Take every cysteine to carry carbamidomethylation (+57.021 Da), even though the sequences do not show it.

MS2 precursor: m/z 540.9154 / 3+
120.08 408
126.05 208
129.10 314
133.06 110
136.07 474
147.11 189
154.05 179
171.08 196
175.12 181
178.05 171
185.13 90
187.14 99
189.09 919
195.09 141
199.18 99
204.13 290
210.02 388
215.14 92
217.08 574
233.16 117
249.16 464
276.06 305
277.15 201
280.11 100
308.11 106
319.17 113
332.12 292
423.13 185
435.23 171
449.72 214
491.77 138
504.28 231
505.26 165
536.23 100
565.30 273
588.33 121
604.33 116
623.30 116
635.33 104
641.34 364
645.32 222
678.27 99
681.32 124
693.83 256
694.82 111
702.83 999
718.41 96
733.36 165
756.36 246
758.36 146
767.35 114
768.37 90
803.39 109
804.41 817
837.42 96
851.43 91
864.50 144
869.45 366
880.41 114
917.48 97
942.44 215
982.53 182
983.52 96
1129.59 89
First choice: SEDCFILDHGKDGK [99%]
Mods: only the fixed ones
Elemental formula: C68H105N19O25S
Theoretical neutral mass: 1619.7250 Da
Error: -0.4 ppm
Matched intensity: 52%
Bond coverage: 12 of 13
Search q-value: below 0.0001
Ion assignments: 147.11 = y1+; 204.13 = y2+; 319.17 = y3+; 504.28 = y5+; 641.34 = y6+; 756.36 = y7+; 869.45 = y8+; 435.23 = y8++; 982.53 = y9+; 491.77 = y9++; 1129.59 = y10+; 565.30 = y10++; 645.32 = y11++; 702.83 = y12++; 767.35 = y13++; 217.08 = b2+; 129.10 = y1-H2O+; 851.43 = y8-H2O+; 693.83 = y12-H2O++; 189.09 = a2+; 195.09 = internal HG; 276.06 = internal DC; 280.11 = internal CF-CO; 308.11 = internal CF; 423.13 = internal DCF; 120.08 = immonium F

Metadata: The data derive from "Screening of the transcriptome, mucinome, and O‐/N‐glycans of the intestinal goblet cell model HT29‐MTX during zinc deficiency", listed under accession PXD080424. The biological source of the sample is Homo sapiens. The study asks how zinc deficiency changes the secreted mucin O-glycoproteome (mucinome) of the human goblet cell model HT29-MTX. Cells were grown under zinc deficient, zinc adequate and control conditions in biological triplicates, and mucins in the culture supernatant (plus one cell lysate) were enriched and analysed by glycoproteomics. Enzyme: trypsin. Instrument: Orbitrap Eclipse, HCD.